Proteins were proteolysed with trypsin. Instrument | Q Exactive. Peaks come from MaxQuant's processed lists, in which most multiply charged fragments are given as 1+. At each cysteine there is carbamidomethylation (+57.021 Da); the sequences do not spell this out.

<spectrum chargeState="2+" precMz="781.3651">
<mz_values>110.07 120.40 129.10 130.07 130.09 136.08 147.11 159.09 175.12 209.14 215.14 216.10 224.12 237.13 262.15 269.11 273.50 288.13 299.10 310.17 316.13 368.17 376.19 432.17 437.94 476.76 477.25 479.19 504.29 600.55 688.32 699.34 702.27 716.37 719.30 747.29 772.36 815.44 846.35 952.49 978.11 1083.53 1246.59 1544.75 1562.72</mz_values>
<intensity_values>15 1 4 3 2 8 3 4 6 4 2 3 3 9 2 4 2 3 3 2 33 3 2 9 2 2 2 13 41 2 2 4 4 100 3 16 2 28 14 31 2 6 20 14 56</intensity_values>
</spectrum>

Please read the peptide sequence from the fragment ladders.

In neutral form, the 2+ precursor at m/z 781.3651 has a mass of 1560.716 Da.

y ladder, read from the C-terminal end, beginning with water plus a proton (19.018):
y1 175.12: +156.10 = R
y2 262.15: +87.03 = S
y3 376.19: +114.04 = N
y4 504.29: +128.10 = K
y6 716.37: +212.08 = tentatively D + P, order unknown
y7 815.44: +99.07 = V
y8 952.49: +137.05 = H
y9 1083.53: +131.04 = M
y10 1246.59: +163.06 = Y
Gap between the last y ion and the whole peptide (MH+): 315.13 = tentatively E + W, order unknown

From the N-terminus, the b series, with one proton (1.007) as its origin:
b2 316.13: +315.12 = tentatively E + W, order unknown
b3 479.19: +163.06 = Y
b5 747.29: +268.10 = tentatively H + M, order unknown
b6 846.35: +99.06 = V

Putting the steps together: [315.12]YMHV[212.08]KNSR. This is not a full sequence.

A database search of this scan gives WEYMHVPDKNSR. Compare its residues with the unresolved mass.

Gap 315.12 -> WE (315.122)
Gap 212.08 -> PD (212.080)
Total: 1560.714 Da calculated, 1560.716 Da from the precursor.

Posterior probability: 99%
Annotated peaks: 110.07 = immonium H, 136.08 = immonium Y, 159.09 = immonium W, 175.12 = y1, 209.14 = internal-HV-CO, 237.13 = internal-HV, 262.15 = y2, 269.11 = internal-MH, 288.13 = a2, 316.13 = b2, 368.17 = internal-MHV, 376.19 = y3, 432.17 = internal-YMH, 476.76 = y8^2+, 479.19 = b3, 504.29 = y4, 688.32 = y11^2+, 699.34 = y6-NH3, 716.37 = y6, 719.30 = a5, 747.29 = b5, 772.36 = parent-H2O^2+, 815.44 = y7, 846.35 = b6, 952.49 = y8, 1083.53 = y9, 1246.59 = y10